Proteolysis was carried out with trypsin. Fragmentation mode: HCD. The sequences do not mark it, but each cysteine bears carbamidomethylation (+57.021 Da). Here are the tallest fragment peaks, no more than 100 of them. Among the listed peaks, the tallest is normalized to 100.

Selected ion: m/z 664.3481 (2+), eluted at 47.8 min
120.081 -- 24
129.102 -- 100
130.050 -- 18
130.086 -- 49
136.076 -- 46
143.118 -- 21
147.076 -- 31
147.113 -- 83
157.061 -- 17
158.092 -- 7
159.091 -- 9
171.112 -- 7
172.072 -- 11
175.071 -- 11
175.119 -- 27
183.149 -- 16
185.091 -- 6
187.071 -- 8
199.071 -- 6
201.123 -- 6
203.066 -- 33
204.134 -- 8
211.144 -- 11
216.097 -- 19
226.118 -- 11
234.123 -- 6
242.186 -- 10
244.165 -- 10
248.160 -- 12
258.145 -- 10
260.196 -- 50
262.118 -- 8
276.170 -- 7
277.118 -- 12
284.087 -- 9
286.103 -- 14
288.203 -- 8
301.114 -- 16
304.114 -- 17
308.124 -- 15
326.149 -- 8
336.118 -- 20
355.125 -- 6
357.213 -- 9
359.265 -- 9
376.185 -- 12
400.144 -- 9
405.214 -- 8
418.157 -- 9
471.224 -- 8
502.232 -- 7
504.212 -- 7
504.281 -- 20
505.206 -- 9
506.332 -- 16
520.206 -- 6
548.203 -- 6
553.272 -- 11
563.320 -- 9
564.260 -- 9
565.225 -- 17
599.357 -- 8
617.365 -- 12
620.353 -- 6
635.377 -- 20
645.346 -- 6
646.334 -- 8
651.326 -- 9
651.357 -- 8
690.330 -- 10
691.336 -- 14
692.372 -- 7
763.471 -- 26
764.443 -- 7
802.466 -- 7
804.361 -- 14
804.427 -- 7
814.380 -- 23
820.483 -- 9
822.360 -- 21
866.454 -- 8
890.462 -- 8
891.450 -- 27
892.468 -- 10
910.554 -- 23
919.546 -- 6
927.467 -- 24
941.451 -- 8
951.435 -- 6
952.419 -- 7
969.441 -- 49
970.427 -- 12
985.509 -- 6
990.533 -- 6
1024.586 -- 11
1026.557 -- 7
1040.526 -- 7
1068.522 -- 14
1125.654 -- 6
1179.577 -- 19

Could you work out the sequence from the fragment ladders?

Precursor: m/z 664.3481; charge: 2+; neutral mass: 1326.682 Da.

y series, reading in from the C-terminus, initial value water plus a proton (19.018):
y1 147.113: +128.095 = K
y2 260.196: +113.083 = L/I
y3 359.265: +99.069 = V
y4 506.332: +147.067 = F
y5 635.377: +129.045 = E
y6 763.471: +128.094 = K
y8 1024.586: +261.115 = possibly F + N
MH+ minus the last y ion: 303.10 = a stretch of undetermined residues

b series | from N-terminus | start H+ (1.007):
b2 203.066: +202.059 = possibly A + M, or D + S
b3 304.114: +101.048 = T
b4 418.157: +114.043 = N
b5 565.225: +147.068 = F
b7 822.360: +257.135 = possibly A + W, or E + K, or R + T

Together the steps give [202.059 Da]TNFKEFVLK, with each open stretch written as its mass. I and L are not distinguished.

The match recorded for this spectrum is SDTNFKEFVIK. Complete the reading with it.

SD weighs 202.059, for the gap of 202.059.
Whole peptide: calculated 1326.682 Da, measured 1326.682.

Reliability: 0.99
Fragment ions:
imm F 120.081
y1-H2O 129.102
y1-NH3 130.086
y1 147.113
a2 175.071
b2 203.066
y2-H2O 242.186
y2 260.196
b3-H2O 286.103
b3 304.114
y3 359.265
internal EFV 376.185
b4-H2O 400.144
internal FKE 405.214
b4 418.157
y8-NH3 2+ 504.281
y4 506.332
b5-NH3 548.203
y9 2+ 563.320
b5 565.225
y5-H2O 617.365
y5 635.377
y6 763.471
b7 822.360
y8 1024.586